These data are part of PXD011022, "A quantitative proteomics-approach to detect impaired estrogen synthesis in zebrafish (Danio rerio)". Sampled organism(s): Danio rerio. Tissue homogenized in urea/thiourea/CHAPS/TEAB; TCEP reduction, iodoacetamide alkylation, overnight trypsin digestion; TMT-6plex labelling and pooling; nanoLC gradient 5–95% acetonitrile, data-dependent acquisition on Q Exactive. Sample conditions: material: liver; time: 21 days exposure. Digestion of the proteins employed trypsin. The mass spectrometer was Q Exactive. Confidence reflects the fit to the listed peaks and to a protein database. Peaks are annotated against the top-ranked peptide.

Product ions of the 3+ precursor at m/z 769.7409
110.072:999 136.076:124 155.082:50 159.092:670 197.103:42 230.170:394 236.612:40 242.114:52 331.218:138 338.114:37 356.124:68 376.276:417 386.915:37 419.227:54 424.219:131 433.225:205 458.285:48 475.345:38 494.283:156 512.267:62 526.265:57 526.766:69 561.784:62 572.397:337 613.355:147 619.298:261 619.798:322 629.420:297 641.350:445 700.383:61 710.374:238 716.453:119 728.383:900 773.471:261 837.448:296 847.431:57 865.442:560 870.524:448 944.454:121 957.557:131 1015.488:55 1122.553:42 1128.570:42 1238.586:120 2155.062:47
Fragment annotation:
- y1, 376.28
- y2, 475.35
- y3, 572.40
- y4, 629.42
- y5, 716.45
- y6, 773.47
- y7, 870.52
- y8, 957.56
- b1, 331.22
- b2, 494.28
- b3, 641.35
- b4, 728.38
- b5, 865.44
- b5 2+, 433.23
- b6 2+, 526.27
- b7, 1122.55
- b7 2+, 561.78
- b8 2+, 619.30
- b4-H2O, 710.37
- b5-H2O, 847.43
- b5-H2O 2+, 424.22
- a3, 613.36
- a4, 700.38
- a5, 837.45
- int PG, 155.08
- int SPG, 242.11
- imm. H, 110.07
- imm. Y, 136.08
- imm. W, 159.09
- cleaved tag, 230.17
- b6 2+ 13C, 526.77
- b8 2+ 13C, 619.80
Shortlist:
#1 (+229.16)-TYFSHWADLSPGSGPVK(+229.16) (99%)
Calculated mass: 2306.2101 Da; Intensity explained: 92%; Cleavages seen: 16 of 16; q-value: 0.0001; Species: Danio rerio; Neutral mass: 2306.201 Da